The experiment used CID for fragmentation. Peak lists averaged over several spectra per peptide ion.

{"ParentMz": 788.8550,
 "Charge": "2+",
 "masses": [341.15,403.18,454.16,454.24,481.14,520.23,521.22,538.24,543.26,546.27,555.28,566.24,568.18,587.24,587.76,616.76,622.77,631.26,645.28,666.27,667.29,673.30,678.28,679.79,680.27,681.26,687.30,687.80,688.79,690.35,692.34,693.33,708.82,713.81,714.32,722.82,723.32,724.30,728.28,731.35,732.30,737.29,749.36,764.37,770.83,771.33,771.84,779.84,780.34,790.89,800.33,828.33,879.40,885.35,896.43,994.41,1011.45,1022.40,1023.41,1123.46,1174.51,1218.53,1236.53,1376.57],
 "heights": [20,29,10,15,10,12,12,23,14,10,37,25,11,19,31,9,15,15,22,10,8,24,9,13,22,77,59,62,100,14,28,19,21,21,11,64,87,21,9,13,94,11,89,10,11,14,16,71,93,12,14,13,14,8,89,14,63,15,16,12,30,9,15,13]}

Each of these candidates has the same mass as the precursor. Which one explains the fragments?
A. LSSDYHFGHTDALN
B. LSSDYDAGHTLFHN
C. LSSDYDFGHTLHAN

Candidate C.

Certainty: 99%
What each peak is:
  688.79 y12²⁺
  732.30 y13²⁺
  780.34 precursor-NH3²⁺
  749.36 y7
  896.43 y8
  723.32 b13²⁺ isotope
  681.26 b6
  779.84 precursor-H2O²⁺
  722.82 b13²⁺
  1011.45 y9
  687.80 b12²⁺ isotope
  687.30 b12²⁺
  555.28 y5
  587.76 y10²⁺
  1174.51 y10
  403.18 b4
  692.34 y6
  566.24 b5
  538.24 y5-NH3
  680.27 y12-NH3²⁺
  645.28 y11²⁺
  713.81 b13-H2O²⁺
  341.15 y3
  693.33 y6 isotope
  1023.41 b9 isotope
  1236.53 b11
  1022.40 b9
  454.24 y4
  879.40 y8-NH3
  800.33 a7
  994.41 y9-NH3
  828.33 b7
  679.79 y12-H2O²⁺
  731.35 y7-H2O
  1376.57 y12
  1123.46 b10
  714.32 b13-H2O²⁺ isotope
  1218.53 b11-H2O
  678.28 b12-H2O²⁺
  885.35 b8